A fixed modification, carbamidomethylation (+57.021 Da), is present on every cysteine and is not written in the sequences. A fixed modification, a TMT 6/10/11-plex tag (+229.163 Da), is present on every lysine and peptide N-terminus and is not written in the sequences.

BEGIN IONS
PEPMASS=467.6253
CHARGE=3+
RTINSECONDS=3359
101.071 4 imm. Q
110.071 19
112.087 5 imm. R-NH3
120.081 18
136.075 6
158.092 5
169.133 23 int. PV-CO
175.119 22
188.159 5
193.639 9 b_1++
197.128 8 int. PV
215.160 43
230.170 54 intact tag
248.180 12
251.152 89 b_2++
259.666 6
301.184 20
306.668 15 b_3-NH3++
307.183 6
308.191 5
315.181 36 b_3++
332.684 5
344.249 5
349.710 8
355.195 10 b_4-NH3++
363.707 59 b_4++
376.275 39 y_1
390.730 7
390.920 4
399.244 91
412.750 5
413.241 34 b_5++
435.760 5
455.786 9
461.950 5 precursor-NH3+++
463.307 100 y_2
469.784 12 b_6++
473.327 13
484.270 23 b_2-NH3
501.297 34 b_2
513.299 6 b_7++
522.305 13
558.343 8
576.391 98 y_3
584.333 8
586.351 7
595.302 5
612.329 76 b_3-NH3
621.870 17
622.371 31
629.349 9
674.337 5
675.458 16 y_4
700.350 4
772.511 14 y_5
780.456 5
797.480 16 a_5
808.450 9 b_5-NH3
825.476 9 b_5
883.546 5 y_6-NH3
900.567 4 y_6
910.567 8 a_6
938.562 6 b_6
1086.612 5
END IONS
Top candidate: RDQPVLSK (99%)
Chemical formula: C56[13C]8H111N15[15N]2O17; Monoisotopic mass: 1399.8553 Da; Precursor mass error: -0.9 ppm; Explained intensity: 65%; Backbone bonds with an ion: 7 of 7; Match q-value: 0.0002; Protein: Myosin light chain kinase, smooth muscle (Mylk, Q6PDN3); Residues: 131-138; Organism: Mus musculus; Precursor neutral mass: 1399.854 Da

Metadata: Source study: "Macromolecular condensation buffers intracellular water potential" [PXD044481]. The biological source of the sample is Mus musculus. Experimental condition: material: primary lung fibroblasts; tmt channels: control, hypoosmotic, hyperosmotic, low temperature, high temperature (duplicates) mixed in one run. Protease for the digest: trypsin. Recorded with HCD fragmentation (instrument: Q Exactive).